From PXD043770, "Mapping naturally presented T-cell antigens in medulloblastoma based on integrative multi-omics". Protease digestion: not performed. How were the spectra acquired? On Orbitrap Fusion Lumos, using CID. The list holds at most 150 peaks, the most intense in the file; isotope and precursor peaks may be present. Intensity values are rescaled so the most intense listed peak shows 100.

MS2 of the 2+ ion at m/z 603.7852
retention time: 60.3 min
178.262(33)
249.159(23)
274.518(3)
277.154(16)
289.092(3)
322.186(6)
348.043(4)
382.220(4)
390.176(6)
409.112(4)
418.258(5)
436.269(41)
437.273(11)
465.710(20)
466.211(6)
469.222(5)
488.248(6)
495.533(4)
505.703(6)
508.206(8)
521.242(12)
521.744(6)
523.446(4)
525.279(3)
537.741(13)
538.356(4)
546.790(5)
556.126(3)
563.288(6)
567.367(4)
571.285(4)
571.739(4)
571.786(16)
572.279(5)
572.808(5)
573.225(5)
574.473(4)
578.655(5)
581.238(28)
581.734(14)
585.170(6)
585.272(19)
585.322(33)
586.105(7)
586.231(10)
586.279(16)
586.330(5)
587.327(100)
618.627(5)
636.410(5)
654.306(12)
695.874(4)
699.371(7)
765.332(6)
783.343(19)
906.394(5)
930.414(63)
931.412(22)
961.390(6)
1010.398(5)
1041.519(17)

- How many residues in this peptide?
  Residue count: 9.

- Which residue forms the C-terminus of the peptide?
  The residue is phenylalanine (F).

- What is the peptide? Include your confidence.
  - LYFENAM(ox)RF (firm)

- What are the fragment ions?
  249.159 a2
277.154 b2
322.186 y2
465.710 y7++
466.211 y7++ 13C
469.222 y3
521.242 b8++
521.744 b8++ 13C
571.786 precursor-CH4SO++
654.306 y5
765.332 y6-H2O
783.343 y6
930.414 y7
931.412 y7 13C

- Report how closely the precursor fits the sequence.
  We calculate m/z 603.7842, so the error is +1.6 ppm.

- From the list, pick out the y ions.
  y2, y3, y5, y6 and y7.